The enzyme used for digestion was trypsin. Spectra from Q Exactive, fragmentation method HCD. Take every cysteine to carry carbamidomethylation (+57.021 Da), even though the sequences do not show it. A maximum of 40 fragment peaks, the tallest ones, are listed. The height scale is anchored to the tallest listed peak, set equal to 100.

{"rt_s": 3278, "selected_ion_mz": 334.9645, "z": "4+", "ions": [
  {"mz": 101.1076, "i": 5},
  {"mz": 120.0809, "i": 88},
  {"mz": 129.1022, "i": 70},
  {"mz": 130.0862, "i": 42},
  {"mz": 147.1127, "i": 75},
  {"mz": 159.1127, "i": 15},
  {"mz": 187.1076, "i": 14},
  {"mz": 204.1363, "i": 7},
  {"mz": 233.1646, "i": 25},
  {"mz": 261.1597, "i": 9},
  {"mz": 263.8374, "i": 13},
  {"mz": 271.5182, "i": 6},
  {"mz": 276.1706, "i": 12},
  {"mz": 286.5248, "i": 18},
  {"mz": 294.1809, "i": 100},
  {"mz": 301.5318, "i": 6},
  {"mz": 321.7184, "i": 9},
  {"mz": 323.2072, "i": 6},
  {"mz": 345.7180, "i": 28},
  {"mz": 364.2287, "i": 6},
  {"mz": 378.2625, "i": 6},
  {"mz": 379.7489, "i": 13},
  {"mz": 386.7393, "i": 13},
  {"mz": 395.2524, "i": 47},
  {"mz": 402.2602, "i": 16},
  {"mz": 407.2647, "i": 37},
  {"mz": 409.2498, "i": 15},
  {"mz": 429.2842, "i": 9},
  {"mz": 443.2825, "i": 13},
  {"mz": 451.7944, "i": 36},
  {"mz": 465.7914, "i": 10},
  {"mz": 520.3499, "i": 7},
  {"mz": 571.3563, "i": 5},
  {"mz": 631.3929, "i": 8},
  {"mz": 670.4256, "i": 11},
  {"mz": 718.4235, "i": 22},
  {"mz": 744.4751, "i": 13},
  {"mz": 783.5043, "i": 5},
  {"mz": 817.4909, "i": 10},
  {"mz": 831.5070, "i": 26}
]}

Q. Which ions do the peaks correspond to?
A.
ion	m/z
y1 +K	147.1127
y2 +F	294.1809
y3 +L	407.2647
y3++	204.1363
y4 +L	520.3499
b2 +VS	187.1076
b6	670.4256
b7 +F	817.4909
b7++	409.2498
b8++ +L	465.7914
y1-H2O	129.1022
y1-NH3	130.0862
y2-H2O	276.1706
a2	159.1127
int(IF-CO)	233.1646
int(IF)	261.1597
imm K	101.1076
imm F	120.0809

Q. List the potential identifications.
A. VSKKNIFLLFK
ID confidence: secure

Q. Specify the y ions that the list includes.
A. y1, y2, y3 and y4.